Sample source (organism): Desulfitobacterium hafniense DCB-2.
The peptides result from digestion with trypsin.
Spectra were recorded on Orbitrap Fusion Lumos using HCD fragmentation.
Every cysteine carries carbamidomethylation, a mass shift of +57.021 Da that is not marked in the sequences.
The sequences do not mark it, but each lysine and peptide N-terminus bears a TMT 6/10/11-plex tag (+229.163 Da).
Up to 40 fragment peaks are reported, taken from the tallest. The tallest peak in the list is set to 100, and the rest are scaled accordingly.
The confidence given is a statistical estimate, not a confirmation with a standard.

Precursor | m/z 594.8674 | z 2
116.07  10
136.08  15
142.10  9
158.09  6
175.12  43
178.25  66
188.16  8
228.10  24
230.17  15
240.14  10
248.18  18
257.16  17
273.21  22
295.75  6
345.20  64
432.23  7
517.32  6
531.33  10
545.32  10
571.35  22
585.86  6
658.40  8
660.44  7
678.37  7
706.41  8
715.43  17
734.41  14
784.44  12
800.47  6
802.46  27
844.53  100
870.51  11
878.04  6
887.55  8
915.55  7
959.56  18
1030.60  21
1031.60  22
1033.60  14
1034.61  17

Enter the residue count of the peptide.
Peptide length = 9 residues.

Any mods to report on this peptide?
Affirmative: deamidation on N1.

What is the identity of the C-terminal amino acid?
It is arginine (R).

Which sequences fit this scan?
N[Deamidated]SLIGSIVR
P(correct): 0.99

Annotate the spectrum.
y1 at 175.12, y5 at 531.33, y8 at 844.53, b1 at 345.20, b2 at 432.23, b3 at 545.32, b4 at 658.40, b5 at 715.43, b6 at 802.46, b7 at 915.55, y1-17 at 158.09, y2-17 at 257.16, b6-18 at 784.44, a3 at 517.32, a7 at 887.55, parent-18^2 at 585.86, tag ion at 230.17

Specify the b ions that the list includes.
b1, b2, b3, b4, b5, b6 and b7.

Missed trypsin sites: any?
No.

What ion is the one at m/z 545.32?
You are looking at b3 at m/z 545.32, which corresponds to the first 3 residues (NSL), charge 1+.